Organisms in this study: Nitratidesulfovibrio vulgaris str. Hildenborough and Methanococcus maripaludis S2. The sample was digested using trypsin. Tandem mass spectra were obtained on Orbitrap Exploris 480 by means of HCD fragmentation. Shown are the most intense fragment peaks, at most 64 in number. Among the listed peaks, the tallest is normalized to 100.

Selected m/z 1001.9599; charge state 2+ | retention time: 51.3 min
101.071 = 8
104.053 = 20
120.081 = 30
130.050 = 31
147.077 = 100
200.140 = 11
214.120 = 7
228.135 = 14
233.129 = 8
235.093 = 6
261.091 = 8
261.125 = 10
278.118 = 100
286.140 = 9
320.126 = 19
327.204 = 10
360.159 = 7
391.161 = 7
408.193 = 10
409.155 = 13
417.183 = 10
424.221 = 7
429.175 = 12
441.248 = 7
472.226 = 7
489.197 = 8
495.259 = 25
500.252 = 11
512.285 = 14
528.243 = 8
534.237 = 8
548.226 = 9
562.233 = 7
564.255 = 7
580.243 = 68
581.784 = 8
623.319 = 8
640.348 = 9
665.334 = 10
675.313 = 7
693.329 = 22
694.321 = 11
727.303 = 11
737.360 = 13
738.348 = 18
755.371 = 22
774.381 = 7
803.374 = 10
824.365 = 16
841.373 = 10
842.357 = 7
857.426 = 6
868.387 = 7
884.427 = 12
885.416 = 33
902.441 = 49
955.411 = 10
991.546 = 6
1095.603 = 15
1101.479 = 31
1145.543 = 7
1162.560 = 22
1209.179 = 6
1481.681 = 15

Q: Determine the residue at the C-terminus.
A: Glutamine, symbol Q.

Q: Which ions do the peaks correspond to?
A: 147.077 y1, 278.118 y2, 409.155 y3, 1101.479 y9, 228.135 b2, 327.204 b3, 441.248 b4, 512.285 b5, 640.348 b6, 755.371 b7, 902.441 b8, 1162.560 b10, 1481.681 b13, 130.050 y1-NH3, 261.091 y2-NH3, 424.221 b4-NH3, 495.259 b5-NH3, 623.319 b6-NH3, 737.360 b7-H2O, 738.348 b7-NH3, 884.427 b8-H2O, 885.416 b8-NH3, 101.071 a1, 200.140 a2, 214.120 int VN, 233.129 int PY-CO, 261.125 int PY, 286.140 int GDL, 320.126 int FGD, 360.159 int DFP, 391.161 int QDF, 408.193 int FPY, 417.183 int GDLM, 429.175 int NAQD, 580.243 int PYFGD, 693.329 int PYFGDL, 104.053 Imm-M, 120.081 Imm-F

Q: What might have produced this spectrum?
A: QVVNAQDFPYFGDLMMQ - 99%

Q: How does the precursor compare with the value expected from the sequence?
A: The deviation from the calculated m/z of 1001.9555 is +4.4 ppm.

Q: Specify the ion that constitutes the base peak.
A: The ion at m/z 278.118 is y2, corresponding to the last 2 residues (MQ), charge 1+.